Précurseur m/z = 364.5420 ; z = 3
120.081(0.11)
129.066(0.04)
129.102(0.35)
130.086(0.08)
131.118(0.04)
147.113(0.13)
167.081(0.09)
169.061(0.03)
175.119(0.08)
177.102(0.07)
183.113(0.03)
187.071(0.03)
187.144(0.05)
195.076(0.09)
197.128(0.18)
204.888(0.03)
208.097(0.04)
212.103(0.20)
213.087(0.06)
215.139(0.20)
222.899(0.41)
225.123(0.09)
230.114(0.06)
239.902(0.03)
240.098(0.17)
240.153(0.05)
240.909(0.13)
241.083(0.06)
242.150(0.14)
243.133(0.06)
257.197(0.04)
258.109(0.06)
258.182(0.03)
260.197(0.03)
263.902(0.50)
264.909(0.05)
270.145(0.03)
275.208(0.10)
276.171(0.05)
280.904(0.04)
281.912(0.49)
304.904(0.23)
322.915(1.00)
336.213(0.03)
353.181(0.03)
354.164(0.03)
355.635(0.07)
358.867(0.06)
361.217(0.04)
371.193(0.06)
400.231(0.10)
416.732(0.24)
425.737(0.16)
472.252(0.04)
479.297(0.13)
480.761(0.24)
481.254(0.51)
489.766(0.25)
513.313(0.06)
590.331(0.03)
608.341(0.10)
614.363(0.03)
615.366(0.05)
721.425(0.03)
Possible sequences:
  IQEIEGFKK (confidence 0.99)
Calculated mass: 1090.6023 Da; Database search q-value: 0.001; Residues the ladder does not order: G6-F7
Peak assignments: 120.081 [immonium F], 129.102 [y(1)-H2O], 130.086 [y(1)-NH3], 147.113 [y(1)], 225.123 [b(2)-NH3], 240.153 [y(4)++], 242.150 [b(2)], 257.197 [y(2)-H2O], 258.182 [y(2)-NH3], 275.208 [y(2)], 353.181 [b(3)-H2O], 354.164 [b(3)-NH3], 358.867 [parent-NH3+++], 361.217 [y(6)++], 371.193 [b(3)], 416.732 [y(7)-H2O++], 425.737 [y(7)++], 479.297 [y(4)], 480.761 [y(8)-H2O++], 481.254 [y(8)-NH3++], 489.766 [y(8)++], 590.331 [y(5)-H2O], 608.341 [y(5)], 721.425 [y(6)]

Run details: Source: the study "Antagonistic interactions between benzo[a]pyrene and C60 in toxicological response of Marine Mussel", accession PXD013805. The specimen is from Mytilus galloprovincialis. Recorded for this sample: material: digestive gland. Protein cleavage by trypsin. Data were collected on LTQ Orbitrap Velos.